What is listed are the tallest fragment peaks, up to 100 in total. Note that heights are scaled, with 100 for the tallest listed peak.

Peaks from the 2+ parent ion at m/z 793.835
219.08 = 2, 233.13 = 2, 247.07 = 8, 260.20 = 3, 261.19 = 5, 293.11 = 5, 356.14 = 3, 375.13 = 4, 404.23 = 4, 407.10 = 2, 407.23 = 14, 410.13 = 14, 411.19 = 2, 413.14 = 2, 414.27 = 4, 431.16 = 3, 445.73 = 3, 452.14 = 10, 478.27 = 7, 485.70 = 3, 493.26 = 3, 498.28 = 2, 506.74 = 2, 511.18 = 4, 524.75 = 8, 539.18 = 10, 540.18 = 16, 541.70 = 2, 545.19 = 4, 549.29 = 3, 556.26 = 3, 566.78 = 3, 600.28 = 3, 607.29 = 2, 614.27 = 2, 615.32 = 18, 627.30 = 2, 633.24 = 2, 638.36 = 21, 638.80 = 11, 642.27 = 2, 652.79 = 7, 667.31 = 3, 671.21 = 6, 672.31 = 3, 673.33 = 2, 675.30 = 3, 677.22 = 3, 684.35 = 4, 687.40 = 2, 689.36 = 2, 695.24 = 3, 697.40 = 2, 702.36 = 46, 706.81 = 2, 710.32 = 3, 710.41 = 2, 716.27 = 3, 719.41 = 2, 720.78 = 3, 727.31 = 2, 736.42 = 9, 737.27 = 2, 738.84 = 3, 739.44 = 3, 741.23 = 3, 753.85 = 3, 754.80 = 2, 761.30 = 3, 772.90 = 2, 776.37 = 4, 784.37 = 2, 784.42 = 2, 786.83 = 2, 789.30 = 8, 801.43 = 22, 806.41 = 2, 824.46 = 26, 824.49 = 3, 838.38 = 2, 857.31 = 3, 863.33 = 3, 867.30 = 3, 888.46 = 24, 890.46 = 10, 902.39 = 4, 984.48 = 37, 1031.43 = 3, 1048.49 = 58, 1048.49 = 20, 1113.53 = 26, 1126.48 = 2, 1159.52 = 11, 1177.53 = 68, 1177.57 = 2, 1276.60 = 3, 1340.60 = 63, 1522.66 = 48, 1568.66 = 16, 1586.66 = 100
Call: DMYEC(+57.02)SVSHAM(+15.99)LK (very strong, 99%)
Modified residues: carbamidomethylation on C5 and oxidation on M11; Calculated monoisotopic mass: 1585.6575 Da; Cleavages seen: 11 of 12; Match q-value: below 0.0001; Measured neutral mass: 1585.655 Da; Residues whose order the peaks leave open: D1-M2
Peak identities:
p: 1586.66
y10: 1177.53
y11: 1340.60
y6: 702.36
y9-CH4SO: 984.48
y8-CH4SO: 824.46
y10-CH4SO: 1113.53
y8: 888.46
y7: 801.43
y6-CH4SO: 638.36
y9: 1048.49
y5: 615.32
b3: 410.13
y3: 407.23
y10-H2O: 1159.52
b4: 539.18
y9 2+: 524.75
y4: 478.27
y4-CH4SO: 414.27
a4: 511.18
y6-H2O: 684.35
y11-CH4SO: 1276.60
b12 2+: 720.78
b7-H2O: 867.30
y2: 260.20
internal HAM(+15.99): 356.14
y12-H2O 2+: 727.31
a2: 219.08

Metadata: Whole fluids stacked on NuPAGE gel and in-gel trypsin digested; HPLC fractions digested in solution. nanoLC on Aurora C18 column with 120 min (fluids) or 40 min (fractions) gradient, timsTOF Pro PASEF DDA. Enzyme: trypsin. MS instrument: timsTOF Pro.